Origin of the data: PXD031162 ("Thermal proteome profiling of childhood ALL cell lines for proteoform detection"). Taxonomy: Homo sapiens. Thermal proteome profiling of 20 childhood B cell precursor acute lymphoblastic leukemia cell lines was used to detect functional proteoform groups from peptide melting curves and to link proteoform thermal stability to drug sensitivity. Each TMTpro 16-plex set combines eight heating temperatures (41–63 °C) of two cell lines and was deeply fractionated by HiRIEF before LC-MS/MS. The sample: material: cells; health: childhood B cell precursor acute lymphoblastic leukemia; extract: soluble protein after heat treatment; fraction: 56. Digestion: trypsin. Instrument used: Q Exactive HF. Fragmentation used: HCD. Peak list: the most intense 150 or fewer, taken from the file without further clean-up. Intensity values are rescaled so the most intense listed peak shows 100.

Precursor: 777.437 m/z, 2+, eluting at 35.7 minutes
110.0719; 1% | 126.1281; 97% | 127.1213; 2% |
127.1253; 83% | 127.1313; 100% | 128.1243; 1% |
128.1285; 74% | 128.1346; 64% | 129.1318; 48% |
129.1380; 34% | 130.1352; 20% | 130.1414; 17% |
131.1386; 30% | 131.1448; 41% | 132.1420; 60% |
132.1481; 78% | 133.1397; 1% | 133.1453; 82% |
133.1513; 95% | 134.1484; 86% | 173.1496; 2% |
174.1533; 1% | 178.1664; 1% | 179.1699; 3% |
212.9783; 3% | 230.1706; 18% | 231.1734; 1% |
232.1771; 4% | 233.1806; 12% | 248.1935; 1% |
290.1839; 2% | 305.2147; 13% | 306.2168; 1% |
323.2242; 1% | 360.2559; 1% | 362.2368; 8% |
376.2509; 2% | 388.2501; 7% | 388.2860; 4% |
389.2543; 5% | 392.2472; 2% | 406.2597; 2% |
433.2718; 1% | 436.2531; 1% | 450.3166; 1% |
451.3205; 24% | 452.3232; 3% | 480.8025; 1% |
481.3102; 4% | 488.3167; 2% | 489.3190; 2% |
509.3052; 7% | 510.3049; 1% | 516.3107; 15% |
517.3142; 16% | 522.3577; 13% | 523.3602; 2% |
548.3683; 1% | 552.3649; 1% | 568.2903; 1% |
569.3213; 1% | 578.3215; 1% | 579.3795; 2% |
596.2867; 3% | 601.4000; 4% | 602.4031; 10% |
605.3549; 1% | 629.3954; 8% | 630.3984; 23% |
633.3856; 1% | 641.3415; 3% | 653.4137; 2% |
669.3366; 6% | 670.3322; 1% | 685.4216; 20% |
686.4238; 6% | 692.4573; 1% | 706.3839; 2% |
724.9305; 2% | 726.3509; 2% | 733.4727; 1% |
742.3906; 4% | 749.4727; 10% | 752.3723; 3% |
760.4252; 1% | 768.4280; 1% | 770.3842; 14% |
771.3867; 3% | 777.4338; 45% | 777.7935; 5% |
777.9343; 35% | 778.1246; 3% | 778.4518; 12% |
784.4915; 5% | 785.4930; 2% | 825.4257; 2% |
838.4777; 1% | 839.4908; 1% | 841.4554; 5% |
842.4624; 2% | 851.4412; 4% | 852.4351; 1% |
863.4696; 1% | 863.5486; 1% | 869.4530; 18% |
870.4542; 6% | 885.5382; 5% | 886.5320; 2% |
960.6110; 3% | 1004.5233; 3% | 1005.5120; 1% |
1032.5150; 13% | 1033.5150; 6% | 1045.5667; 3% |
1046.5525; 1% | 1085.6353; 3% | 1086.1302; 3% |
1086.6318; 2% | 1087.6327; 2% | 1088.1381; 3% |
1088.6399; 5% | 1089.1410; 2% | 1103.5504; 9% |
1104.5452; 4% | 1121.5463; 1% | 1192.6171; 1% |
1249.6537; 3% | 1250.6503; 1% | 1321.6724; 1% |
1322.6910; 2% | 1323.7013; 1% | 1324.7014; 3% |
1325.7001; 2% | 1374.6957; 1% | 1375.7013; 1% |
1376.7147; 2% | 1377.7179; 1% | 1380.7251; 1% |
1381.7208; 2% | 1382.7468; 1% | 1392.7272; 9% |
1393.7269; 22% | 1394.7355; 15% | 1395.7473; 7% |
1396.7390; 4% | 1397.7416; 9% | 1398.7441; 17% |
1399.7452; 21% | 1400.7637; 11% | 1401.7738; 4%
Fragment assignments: 127.1313 -> reporter, 126.1281 -> reporter, 133.1513 -> reporter, 134.1484 -> reporter, 127.1253 -> reporter, 133.1453 -> reporter, 132.1481 -> reporter, 128.1285 -> reporter, 128.1346 -> reporter, 132.1420 -> reporter, 129.1318 -> reporter, 777.4338 -> p^2+, 131.1448 -> reporter, 777.9343 -> p^2+ isotope, 129.1380 -> reporter, 131.1386 -> reporter, 451.3205 -> y1, 130.1352 -> reporter, 685.4216 -> y3, 869.4530 -> b5, 130.1414 -> reporter, 770.3842 -> b4, 522.3577 -> y2, 305.2147 -> intact tag, 1032.5150 -> b6, 1103.5504 -> b7, 362.2368 -> b1, 509.3052 -> b2, 870.4542 -> b5 isotope, 669.3366 -> b3, 686.4238 -> y3 isotope, 1033.5150 -> b6 isotope, 784.4915 -> y4, 841.4554 -> a5, 885.5382 -> y5, 851.4412 -> b5-18, 481.3102 -> a2, 1104.5452 -> b7 isotope, 742.3906 -> a4, 641.3415 -> a3, 771.3867 -> b4 isotope, 452.3232 -> y1 isotope, 1045.5667 -> y6, 1004.5233 -> a6, 752.3723 -> b4-18, 523.3602 -> y2 isotope, 842.4624 -> a5 isotope, 127.1213 -> reporter, 785.4930 -> y4 isotope, 128.1243 -> reporter, 306.2168 -> intact tag isotope, 133.1397 -> reporter, 768.4280 -> p-18^2+, 510.3049 -> b2 isotope
Best candidate: [TMTpro]-GFC[Carbamidomethyl]TVYAK[TMTpro] - near certain
Elemental formula: C59[13C]14H114N12[15N]4O18S
Theoretical neutral mass: 1552.8569 Da
Intensity explained: 77%
Cleavages seen: 7 of 7
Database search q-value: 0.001
From protein: F-actin-capping protein subunit alpha-1 (CAPZA1, P52907)
Observed mass: 1552.859 Da